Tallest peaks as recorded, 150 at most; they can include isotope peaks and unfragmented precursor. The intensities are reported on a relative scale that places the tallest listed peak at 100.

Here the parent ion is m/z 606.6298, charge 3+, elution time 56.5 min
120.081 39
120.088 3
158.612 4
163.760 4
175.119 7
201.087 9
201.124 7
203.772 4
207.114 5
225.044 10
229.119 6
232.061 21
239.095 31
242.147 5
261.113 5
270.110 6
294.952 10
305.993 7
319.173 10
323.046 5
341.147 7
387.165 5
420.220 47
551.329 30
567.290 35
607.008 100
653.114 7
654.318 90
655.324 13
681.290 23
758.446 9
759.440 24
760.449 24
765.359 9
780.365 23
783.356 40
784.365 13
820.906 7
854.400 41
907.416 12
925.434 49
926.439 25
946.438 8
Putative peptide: LDFSAM[Oxidation]VLAAESFTSGR
Conf.: confident, 99%
Modified residues: oxidation on M6
Intensity explained: 59%
Protein's organism: Homo sapiens
Observed mass: 1816.868 Da
Residues the ladder does not order: L1-D2, F3-M6, S15-G16
Marked peaks: 120.08 imm(F); 175.12 y1; 201.09 int AE; 201.12 a2; 229.12 b2; 319.17 y3; 420.22 y4; 567.29 y5; 654.32 y6; 655.32 y6 M+1; 681.29 b6; 765.36 y7-H2O; 780.37 b7; 783.36 y7; 784.37 y7 M+1; 854.40 y8; 907.42 y9-H2O; 925.43 y9; 926.44 y9 M+1

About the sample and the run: The sample was taken from Homo sapiens. Proteins were subjected to digestion with trypsin. Fragmentation was done with HCD.